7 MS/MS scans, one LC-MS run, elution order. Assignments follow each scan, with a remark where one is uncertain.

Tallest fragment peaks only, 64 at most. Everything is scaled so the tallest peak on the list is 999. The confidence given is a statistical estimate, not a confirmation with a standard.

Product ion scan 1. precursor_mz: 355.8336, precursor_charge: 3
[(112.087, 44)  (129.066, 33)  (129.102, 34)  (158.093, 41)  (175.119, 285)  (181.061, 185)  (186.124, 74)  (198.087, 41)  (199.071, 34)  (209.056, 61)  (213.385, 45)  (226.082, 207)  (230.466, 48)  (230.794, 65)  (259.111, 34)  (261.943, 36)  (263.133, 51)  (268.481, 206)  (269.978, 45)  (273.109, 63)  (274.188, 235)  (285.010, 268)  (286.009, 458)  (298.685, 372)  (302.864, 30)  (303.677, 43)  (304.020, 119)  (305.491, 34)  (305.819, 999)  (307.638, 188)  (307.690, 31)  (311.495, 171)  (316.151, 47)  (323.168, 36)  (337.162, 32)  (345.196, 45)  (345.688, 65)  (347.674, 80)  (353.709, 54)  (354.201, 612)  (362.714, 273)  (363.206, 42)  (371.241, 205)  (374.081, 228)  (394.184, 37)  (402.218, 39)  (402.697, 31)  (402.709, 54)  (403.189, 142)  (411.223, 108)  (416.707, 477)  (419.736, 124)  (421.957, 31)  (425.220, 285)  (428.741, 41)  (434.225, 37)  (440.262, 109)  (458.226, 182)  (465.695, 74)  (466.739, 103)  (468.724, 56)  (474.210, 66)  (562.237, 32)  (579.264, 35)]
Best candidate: ENQRS(ph)PVR
Estimated confidence: 99%
Other possibilities: none
Explained peaks: 112.09 imm. R-NH3; 158.09 y1-NH3; 175.12 y1; 186.12 y3^2+; 226.08 b2-H2O; 274.19 y2; 298.69 y5-H3PO4^2+; 347.67 y5^2+; 362.71 y6-H3PO4^2+; 371.24 y3; 402.70 y6-H2O^2+; 403.19 y6-NH3^2+; 419.74 y7-H3PO4^2+; 440.26 y4-H3PO4; 468.72 y7^2+

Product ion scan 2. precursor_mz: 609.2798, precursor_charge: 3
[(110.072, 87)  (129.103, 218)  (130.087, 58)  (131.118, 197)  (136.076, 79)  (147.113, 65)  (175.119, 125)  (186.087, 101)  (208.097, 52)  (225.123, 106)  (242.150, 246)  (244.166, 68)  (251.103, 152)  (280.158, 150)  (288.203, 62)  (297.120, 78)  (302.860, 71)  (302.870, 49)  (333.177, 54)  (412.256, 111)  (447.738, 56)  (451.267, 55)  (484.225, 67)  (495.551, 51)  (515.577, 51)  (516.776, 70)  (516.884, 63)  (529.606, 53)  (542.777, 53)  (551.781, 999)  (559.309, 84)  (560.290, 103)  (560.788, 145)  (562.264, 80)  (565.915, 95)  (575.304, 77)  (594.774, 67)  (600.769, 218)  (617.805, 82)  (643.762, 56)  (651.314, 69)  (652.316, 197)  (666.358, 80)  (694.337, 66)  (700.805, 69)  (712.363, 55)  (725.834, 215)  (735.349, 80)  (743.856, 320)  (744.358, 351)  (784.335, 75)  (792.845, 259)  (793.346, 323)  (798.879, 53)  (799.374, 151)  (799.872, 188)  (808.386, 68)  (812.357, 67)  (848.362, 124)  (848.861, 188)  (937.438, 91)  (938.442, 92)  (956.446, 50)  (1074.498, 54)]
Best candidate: IQGQLNHSDS(ph)SQYIR
Estimated confidence: 50%
Other possibilities: IQGQLNHS(ph)DSSQYIR (confidence 45%)
Explained peaks (best match): 110.07 imm. H; 136.08 imm. Y; 175.12 y1; 225.12 b2-NH3; 242.15 b2; 288.20 y2; 451.27 y3; 594.77 y10-H3PO4^2+; 643.76 y10^2+; 651.31 y11-H3PO4^2+; 666.36 y5; 743.86 y13-H3PO4^2+; 744.36 y13-H3PO4^2+ 13C; 784.34 y13-NH3^2+; 792.85 y13^2+; 793.35 y13^2+ 13C; 848.36 y14-NH3^2+; 848.86 y14-NH3^2+ 13C; 937.44 y8-H3PO4; 938.44 y8-H3PO4 13C; 1074.50 y9-H3PO4

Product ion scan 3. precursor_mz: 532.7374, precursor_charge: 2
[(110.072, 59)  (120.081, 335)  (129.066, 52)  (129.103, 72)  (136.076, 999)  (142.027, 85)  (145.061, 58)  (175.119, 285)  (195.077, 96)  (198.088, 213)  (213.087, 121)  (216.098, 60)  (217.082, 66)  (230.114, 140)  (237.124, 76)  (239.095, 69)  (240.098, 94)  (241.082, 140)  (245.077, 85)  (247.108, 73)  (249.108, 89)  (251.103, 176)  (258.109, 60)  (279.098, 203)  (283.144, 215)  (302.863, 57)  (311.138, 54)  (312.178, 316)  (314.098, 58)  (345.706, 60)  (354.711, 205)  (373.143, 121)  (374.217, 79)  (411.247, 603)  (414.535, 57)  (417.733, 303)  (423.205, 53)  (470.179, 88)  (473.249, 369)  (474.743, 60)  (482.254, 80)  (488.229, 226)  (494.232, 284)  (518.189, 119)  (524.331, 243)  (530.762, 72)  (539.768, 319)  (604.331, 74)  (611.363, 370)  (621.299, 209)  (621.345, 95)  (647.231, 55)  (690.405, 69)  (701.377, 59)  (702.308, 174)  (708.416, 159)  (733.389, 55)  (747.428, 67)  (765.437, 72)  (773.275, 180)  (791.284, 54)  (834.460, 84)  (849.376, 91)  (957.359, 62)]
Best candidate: GSAFSTSIS(ph)K
Estimated confidence: 60%
Other possibilities: GSAFSTS(ph)ISK (confidence 15%); GSAFS(ph)TSISK (confidence 10%); GSAFST(ph)SISK (confidence 5%)
Explained peaks (best match): 120.08 imm. F; 129.10 y1-H2O; 145.06 b2; 198.09 b3-H2O; 216.10 b3; 604.33 y6-H3PO4; 702.31 y6; 849.38 y7

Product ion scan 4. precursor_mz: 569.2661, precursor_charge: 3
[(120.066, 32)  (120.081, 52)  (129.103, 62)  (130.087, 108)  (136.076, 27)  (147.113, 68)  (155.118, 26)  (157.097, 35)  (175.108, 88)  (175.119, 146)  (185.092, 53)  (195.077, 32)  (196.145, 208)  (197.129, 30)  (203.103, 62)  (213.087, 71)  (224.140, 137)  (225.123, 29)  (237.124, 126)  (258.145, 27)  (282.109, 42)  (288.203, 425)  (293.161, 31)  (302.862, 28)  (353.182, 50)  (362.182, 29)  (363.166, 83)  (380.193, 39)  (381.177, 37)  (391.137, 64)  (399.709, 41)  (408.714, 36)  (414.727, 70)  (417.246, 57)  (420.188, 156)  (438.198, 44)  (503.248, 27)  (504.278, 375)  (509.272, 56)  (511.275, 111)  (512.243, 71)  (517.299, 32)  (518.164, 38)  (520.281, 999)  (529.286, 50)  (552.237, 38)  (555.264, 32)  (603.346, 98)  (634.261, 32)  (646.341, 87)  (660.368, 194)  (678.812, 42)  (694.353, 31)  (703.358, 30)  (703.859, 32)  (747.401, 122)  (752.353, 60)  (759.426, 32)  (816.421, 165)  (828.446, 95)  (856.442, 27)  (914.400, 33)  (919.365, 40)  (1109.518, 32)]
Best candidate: TTFS(ph)ENLSSKQDIR
Estimated confidence: 35%
Other possibilities: TTFSENLS(ph)SKQDIR (confidence 30%); TTFSENLSS(ph)KQDIR (confidence 25%)
Explained peaks (best match): 120.08 imm. F; 175.11 a2; 175.12 y1; 185.09 b2-H2O; 203.10 b2; 288.20 y2; 408.71 y7-NH3^2+; 678.81 y11^2+; 703.36 y12-H3PO4^2+; 703.86 y12-H3PO4^2+ 13C; 752.35 y12^2+; 816.42 y7-NH3

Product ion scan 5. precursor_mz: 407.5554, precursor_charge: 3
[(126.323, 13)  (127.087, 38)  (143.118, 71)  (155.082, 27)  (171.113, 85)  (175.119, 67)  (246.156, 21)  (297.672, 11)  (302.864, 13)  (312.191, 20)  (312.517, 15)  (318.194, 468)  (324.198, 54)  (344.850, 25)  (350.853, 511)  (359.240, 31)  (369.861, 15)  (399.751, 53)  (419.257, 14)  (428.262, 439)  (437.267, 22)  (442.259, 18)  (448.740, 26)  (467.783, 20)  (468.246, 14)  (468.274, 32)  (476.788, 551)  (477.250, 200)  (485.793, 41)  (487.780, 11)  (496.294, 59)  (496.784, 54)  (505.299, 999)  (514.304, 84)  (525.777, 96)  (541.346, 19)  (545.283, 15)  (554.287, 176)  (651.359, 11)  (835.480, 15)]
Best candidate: LGPGTRLS(ph)LAR
Estimated confidence: 50%
Other possibilities: LGPGT(ph)RLSLAR (confidence 50%)
Explained peaks (best match): 127.09 int GP-CO; 143.12 a2; 155.08 int GP; 171.11 b2; 175.12 y1; 246.16 y2; 350.85 y9^3+; 359.24 y3; 369.86 y10^3+; 399.75 y7-H3PO4^2+; 428.26 y4-H3PO4; 448.74 y7^2+; 468.25 y8-H2O^2+; 476.79 y9-H3PO4^2+; 477.25 y8^2+; 505.30 y10-H3PO4^2+; 525.78 y9^2+; 541.35 y5-H3PO4; 545.28 y10-H2O^2+; 554.29 y10^2+

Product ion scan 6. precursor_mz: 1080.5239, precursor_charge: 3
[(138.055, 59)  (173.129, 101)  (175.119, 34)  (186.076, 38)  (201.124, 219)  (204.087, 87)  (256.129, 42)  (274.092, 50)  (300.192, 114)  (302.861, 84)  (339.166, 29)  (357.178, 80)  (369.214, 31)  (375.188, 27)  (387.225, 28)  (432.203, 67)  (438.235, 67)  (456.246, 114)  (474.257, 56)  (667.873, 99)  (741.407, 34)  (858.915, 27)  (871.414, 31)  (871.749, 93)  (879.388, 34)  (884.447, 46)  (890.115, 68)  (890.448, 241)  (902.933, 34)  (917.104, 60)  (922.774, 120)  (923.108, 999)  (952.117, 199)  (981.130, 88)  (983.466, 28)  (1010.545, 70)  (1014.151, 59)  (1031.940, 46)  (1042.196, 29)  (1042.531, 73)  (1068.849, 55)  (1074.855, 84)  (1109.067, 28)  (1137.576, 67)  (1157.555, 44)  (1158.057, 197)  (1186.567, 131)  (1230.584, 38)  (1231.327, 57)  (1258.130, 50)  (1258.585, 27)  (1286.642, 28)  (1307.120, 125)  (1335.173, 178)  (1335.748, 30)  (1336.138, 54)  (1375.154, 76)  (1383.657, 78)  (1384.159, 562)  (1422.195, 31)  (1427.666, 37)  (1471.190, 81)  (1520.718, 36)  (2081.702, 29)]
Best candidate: TVVSSPGPGSGPGPGTTSGASS(ph)PARPATPLVPC(cam)R
Estimated confidence: 70%
Other possibilities: TVVSSPGPGSGPGPGTTSGAS(ph)SPARPATPLVPC(cam)R (confidence 15%)
Explained peaks (best match): 173.13 a2; 175.12 y1; 201.12 b2; 256.13 int PGT; 300.19 b3; 339.17 int SPGP; 357.18 int PGTT; 369.21 b4-H2O; 387.23 b4; 432.20 y3; 456.25 b5-H2O; 474.26 b5; 667.87 y12^2+; 741.41 y6; 858.92 y16^2+; 1010.55 y9; 1074.86 precursor-NH3^3+; 1157.56 y23^2+; 1375.15 y29-NH3^2+; 1383.66 y29^2+

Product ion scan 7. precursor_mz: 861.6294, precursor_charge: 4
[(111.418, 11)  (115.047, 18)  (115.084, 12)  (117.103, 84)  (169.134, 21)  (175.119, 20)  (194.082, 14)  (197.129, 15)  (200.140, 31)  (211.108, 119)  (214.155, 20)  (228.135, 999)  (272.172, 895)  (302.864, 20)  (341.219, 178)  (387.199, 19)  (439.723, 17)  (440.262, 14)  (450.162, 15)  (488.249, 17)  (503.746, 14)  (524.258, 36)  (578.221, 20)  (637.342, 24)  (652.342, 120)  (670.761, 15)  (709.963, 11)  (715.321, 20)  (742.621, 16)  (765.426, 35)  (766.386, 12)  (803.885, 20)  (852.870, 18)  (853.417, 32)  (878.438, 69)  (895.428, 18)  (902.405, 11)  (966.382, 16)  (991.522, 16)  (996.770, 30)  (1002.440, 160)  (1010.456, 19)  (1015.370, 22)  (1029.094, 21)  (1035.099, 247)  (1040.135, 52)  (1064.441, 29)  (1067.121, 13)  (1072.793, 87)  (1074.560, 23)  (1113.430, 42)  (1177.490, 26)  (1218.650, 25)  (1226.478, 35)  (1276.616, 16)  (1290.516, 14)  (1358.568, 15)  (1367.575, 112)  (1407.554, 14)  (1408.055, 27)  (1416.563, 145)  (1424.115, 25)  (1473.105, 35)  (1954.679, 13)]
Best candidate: VQIPVSRPDPEPVSDNEEDS(ph)YDEEIHDPR
Estimated confidence: 85%
Other possibilities: VQIPVSRPDPEPVS(ph)DNEEDSYDEEIHDPR (confidence 10%)
Explained peaks (best match): 169.13 int PV-CO; 175.12 y1; 197.13 int PV; 200.14 a2; 211.11 b2-NH3; 228.14 b2; 272.17 y2; 341.22 b3; 387.20 y3; 440.26 int PVSR; 524.26 y4; 637.34 y5; 652.34 int PVSRPD; 670.76 y10^2+; 742.62 y18^3+; 766.39 y6; 895.43 y7; 966.38 y16-H3PO4^2+; 1010.46 y8; 1015.37 y16^2+; 1035.10 y26^3+; 1064.44 y18-H3PO4^2+; 1072.79 y27^3+; 1113.43 y18^2+; 1177.49 y20-H3PO4^2+; 1218.65 b11; 1226.48 y20^2+

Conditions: Sampled organism(s): Homo sapiens. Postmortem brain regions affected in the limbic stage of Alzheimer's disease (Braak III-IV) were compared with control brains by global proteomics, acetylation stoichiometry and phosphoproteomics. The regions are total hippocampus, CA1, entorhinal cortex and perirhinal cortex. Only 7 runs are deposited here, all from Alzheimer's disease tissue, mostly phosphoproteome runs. Experimental condition: material: brain tissue, entorhinal cortex; clinical group: Alzheimer's disease (Braak stage III-IV); extract: Fe(III)-IMAC phosphopeptide enrichment. Proteins were subjected to digestion with trypsin. Instrument and fragmentation method: Q Exactive HF, HCD.